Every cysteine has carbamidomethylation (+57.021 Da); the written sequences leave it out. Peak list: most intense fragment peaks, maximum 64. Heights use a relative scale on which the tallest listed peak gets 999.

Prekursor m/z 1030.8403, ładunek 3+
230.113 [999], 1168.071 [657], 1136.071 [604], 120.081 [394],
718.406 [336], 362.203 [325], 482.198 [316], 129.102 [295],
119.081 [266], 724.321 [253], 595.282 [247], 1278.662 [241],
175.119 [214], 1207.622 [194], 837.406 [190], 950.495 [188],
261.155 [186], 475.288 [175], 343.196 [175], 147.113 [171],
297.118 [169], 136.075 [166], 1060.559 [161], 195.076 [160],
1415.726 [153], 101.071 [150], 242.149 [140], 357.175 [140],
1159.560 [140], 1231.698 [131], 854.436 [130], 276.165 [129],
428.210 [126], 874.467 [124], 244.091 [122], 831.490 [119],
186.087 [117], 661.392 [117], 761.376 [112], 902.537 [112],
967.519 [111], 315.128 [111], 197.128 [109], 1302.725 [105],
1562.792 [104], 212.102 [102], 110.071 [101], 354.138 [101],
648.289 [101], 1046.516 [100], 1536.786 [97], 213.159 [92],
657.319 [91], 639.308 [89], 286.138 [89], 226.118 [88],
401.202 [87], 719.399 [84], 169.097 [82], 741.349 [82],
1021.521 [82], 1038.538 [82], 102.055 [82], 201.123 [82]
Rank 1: TQLQDAVPM(+15.99)TLGQEFHAFSVLLNEETR
Estimated confidence: 99%
Modified residues: oxidation on M9; Mass error: -4.4 ppm; Intensity explained: 49%
Fragment annotation: b2 (230.113); y20²⁺ (1168.071); y20-CH4SO²⁺ (1136.071); imm. F (120.081); y11 (1278.662); y1 (175.119); y10 (1207.622); b3 (343.196); y9 (1060.559); y12 (1415.726); imm. Q (101.071); internal-LQD (357.175); y20-NH3²⁺ (1159.560); y2 (276.165); internal-LQDA (428.210); y7 (874.467); y6 (761.376); internal-QDA (315.128); y13 (1562.792); b2-H2O (212.102); imm. H (110.071); y5 (648.289); b6 (657.319); b6-H2O (639.308); internal-DAV (286.138); imm. E (102.055)

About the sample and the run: Cleaved with trypsin. Spectra were recorded on Q Exactive HF using HCD fragmentation.